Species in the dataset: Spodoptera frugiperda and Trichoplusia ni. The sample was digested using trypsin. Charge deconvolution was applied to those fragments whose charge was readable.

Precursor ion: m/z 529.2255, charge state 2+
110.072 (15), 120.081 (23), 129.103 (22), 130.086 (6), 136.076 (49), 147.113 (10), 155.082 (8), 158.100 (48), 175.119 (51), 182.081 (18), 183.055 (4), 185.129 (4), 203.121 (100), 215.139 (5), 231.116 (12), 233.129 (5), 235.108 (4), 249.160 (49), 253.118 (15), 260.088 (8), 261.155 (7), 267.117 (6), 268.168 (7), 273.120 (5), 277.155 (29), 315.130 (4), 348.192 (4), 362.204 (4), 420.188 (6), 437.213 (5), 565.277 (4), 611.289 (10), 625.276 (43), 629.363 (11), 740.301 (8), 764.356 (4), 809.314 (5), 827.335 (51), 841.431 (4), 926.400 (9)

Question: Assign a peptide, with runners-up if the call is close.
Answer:
1. MVSDGMFDR (99%)

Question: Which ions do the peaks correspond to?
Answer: 203.121: a2 | 175.119: y1 | 827.335: y7 | 625.276: y5 | 120.081: Imm-F | 231.116: b2 | 926.400: y8 | 740.301: y6 | 260.088: internal-SDG | 420.188: y3-NH3 | 437.213: y3 | 273.120: y2-NH3

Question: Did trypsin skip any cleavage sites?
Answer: There are none.

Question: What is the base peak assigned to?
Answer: It is a2 at m/z 203.121: the first 2 residues (MV), charge 1+, minus CO.